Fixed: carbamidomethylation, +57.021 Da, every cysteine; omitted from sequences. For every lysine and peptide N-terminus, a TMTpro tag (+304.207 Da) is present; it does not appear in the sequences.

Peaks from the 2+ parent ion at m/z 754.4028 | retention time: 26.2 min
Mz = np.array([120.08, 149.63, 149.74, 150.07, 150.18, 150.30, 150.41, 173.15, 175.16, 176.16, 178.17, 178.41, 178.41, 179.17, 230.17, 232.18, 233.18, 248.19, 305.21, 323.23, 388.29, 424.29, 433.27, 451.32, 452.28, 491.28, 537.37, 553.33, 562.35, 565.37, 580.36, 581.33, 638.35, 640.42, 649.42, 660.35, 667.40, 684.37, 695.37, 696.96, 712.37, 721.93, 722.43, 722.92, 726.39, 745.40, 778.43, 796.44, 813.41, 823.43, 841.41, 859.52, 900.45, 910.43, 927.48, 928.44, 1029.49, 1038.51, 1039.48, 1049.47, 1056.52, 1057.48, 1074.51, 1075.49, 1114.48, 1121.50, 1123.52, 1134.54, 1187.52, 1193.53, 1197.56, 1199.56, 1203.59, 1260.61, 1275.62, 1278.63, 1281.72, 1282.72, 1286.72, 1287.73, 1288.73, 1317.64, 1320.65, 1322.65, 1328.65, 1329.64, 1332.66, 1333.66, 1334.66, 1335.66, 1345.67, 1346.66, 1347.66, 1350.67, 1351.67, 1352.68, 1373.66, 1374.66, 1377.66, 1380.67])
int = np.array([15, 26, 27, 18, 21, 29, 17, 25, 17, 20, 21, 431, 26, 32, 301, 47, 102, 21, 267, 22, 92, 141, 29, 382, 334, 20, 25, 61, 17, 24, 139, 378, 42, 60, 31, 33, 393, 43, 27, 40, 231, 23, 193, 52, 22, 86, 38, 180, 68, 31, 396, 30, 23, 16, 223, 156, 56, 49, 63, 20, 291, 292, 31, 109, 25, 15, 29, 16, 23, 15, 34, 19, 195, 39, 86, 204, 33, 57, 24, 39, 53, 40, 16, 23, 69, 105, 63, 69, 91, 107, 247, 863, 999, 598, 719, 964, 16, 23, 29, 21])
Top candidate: FEMESEK
Probability correct: 0.99
Modifications: only the fixed ones | Chemical formula: C54[13C]14H108N10[15N]4O21S | Theoretical neutral mass: 1506.7885 Da | Precursor mass error: +1.7 ppm | Cleavages seen: 6 of 6 | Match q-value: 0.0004 | Protein match: Gastrotropin (FABP6, P51161) | Protein positions: 7-13 | Protein's organism: Homo sapiens | Precursor neutral mass: 1506.791 Da | Order not shown by the fragments: none
Peaks accounted for: b4 (841.41); y3 (667.40); y1 (451.32); b2 (581.33); b1 (452.28); b6 (1057.48); y6 (1056.52); intact tag (305.21); b3 (712.37); y5 (927.48); y4 (796.44); b5 (928.44); a1 (424.29); y2 (580.36); precursor-H2O++ (745.40); a4 (813.41); b6-H2O (1039.48); a2 (553.33); a6 (1029.49); y6-H2O (1038.51); a3 (684.37); y4-H2O (778.43); a5 (900.45); y2-H2O (562.35); b5-H2O (910.43); imm(F) (120.08)

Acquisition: The biological material was derived from Homo sapiens. The digesting enzyme was trypsin. These are HCD spectra acquired on Orbitrap Fusion Lumos.